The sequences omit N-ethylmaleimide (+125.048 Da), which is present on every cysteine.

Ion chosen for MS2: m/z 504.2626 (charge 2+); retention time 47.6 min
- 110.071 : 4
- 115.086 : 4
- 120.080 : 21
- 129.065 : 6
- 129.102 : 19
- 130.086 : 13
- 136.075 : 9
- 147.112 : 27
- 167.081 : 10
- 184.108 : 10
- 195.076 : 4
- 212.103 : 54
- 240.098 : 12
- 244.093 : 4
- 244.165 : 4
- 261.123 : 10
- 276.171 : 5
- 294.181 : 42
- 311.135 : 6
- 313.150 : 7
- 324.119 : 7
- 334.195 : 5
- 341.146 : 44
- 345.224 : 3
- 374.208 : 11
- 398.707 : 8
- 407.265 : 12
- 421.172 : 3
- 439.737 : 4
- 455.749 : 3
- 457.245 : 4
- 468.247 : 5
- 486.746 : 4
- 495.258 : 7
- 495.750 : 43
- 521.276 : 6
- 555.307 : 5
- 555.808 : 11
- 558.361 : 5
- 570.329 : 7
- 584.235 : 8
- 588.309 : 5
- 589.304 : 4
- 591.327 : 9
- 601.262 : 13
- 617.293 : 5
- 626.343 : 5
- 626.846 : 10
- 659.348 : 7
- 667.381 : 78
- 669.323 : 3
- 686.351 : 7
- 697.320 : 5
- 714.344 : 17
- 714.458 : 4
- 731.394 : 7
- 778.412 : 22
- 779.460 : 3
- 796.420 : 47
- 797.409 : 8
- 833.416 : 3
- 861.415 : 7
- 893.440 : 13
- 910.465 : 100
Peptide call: PNEPYIFK 0.99
PTMs: none | Error: -1.7 ppm | Matched intensity: 80% | Bond coverage: 7 of 7 | Precursor neutral mass: 1006.511 Da | Cleavage: one end was not made by the enzyme | Residues the ladder does not order: none
Fragment assignments: 120.08 = Imm-F, 129.10 = y1-H2O+, 130.09 = y1-NH3+, 136.08 = Imm-Y, 147.11 = y1+, 184.11 = a2+, 195.08 = b2-NH3+, 212.10 = b2+, 244.09 = internal NE, 261.12 = internal PY, 276.17 = y2-H2O+, 294.18 = y2+, 313.15 = a3+, 324.12 = b3-NH3+, 334.20 = y5++, 341.15 = b3+, 374.21 = internal PYI, 407.27 = y3+, 421.17 = b4-NH3+, 495.26 = precursor-H2O++, 495.75 = precursor-NH3++, 521.28 = internal PYIF, 570.33 = y4+, 584.24 = b5-NH3+, 601.26 = b5+, 667.38 = y5+, 686.35 = a6+, 697.32 = b6-NH3+, 714.34 = b6+, 778.41 = y6-H2O+, 796.42 = y6+, 833.42 = a7+, 861.42 = b7+, 893.44 = y7-NH3+, 910.47 = y7+

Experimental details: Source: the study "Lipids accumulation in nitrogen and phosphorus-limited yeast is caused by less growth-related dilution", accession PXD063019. Species listed for the study: Yarrowia lipolytica and Rhodotorula toruloides. Sample details: strain: IFO0880; material: cells; method: label-free data-dependent acquisition, Orbitrap Fusion Lumos. Proteolysis: trypsin. The technique used to fragment the peptides was HCD.